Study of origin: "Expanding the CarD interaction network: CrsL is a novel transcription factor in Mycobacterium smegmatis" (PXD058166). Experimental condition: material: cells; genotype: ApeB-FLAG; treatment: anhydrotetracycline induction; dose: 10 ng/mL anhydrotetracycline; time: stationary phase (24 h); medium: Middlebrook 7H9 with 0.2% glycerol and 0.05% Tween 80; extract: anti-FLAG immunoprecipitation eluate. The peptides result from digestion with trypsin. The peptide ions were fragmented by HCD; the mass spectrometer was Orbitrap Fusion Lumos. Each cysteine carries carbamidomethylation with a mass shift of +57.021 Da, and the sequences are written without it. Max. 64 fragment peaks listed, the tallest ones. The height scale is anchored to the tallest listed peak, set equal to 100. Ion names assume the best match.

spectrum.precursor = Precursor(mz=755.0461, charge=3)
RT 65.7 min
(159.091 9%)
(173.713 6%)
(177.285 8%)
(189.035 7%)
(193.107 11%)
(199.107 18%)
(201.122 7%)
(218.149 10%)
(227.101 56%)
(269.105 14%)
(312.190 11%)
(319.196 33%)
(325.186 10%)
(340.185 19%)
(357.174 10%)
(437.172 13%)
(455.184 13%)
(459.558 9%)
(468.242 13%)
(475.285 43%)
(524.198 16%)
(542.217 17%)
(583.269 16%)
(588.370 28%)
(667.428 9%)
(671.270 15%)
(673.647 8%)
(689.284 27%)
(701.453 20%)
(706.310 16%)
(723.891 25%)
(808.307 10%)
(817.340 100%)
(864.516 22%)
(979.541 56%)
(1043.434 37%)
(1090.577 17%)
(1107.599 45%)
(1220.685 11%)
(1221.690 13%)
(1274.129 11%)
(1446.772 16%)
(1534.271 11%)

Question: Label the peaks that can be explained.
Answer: 218.149 [y2+ +AK], 319.196 [y3+ +T], 475.285 [y5+ +GV], 588.370 [y6+ +L], 701.453 [y7+ +L], 864.516 [y8+ +Y], 979.541 [y9+ +D], 1107.599 [y10+ +Q], 1220.685 [y11+ +I], 1446.772 [y13+ +PE], 723.891 [y13++], 269.105 [b2+ +HM], 455.184 [b3+ +W], 542.217 [b4+ +S], 689.284 [b5+ +F], 817.340 [b6+ +Q], 1043.434 [b8+ +PE], 201.122 [y2-NH3+], 1090.577 [y10-NH3+], 437.172 [b3-H2O+], 671.270 [b5-H2O+], 199.107 [int(PE-CO)], 227.101 [int(PE)], 340.185 [int(PEI)], 357.174 [int(IQD)], 468.242 [int(QPEI)], 583.269 [int(PEIQD)], 159.091 [imm(W)], 1221.690 [y11+ isotope]

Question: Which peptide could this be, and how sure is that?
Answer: HMWSFQPEIQDYLLGVTAK - confident, 99%

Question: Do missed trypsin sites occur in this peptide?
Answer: There are none.

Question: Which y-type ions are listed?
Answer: y2, y3, y5, y6, y7, y8, y9, y10, y11 and y13.

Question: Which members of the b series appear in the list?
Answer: b2, b3, b4, b5, b6 and b8.